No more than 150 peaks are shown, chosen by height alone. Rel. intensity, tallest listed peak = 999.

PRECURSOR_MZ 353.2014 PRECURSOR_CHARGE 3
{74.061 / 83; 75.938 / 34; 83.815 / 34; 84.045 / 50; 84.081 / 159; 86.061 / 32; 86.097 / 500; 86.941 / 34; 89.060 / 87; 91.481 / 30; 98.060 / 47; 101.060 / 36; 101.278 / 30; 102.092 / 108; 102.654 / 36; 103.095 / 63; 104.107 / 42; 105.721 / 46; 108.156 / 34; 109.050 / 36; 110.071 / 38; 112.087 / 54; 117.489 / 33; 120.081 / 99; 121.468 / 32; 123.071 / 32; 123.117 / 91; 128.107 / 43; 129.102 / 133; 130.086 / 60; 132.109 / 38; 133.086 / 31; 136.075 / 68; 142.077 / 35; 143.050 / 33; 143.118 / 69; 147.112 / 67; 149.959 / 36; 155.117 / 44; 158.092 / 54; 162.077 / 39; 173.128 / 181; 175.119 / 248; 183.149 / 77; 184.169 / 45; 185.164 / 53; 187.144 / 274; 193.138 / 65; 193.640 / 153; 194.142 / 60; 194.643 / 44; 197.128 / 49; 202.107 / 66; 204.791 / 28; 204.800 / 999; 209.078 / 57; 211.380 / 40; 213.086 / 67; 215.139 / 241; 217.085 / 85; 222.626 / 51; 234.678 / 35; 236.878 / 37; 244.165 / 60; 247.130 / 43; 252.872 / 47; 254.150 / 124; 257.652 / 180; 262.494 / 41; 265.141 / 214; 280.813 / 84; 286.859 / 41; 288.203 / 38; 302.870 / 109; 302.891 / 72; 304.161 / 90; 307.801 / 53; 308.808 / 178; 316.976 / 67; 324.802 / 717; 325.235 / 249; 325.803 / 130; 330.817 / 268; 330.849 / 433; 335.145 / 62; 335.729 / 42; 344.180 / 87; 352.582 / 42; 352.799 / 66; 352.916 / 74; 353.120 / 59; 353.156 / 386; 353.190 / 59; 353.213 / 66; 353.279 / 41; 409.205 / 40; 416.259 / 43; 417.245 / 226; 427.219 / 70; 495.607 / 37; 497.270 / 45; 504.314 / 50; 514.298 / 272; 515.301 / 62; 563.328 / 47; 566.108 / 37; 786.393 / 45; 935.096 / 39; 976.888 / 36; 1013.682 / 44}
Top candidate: TLETVPLER
Est. probability: 99%
Backbone bonds with an ion: 6 of 8
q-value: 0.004
Source protein: Heterogeneous nuclear ribonucleoproteins A2/B1 (Hnrnpa2b1, O88569)
Location: 4-12
Species: Mus musculus
Peak assignments: y1 (175.12), y2 (304.16), y3 (417.25), y4 (514.30), y4(2+) (257.65), b2 (215.14), b3 (344.18), y1-NH3 (158.09), y4-NH3 (497.27), b2-H2O (197.13), b4-H2O (427.22), a1 (74.06), a2 (187.14), imm. E-H2O (84.05), imm. L/I (86.10), imm. R-NH3 (112.09), y4 iso1 (515.30)

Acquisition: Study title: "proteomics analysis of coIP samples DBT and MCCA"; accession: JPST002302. The sample analysed here came from Mus musculus. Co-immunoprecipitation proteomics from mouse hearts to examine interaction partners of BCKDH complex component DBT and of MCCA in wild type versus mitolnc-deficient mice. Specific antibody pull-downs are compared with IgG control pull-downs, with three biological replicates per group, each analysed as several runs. The sample: treatment: IgG control pull-down. The peptides result from digestion with trypsin. The instrument was Q Exactive, and the fragmentation method was HCD.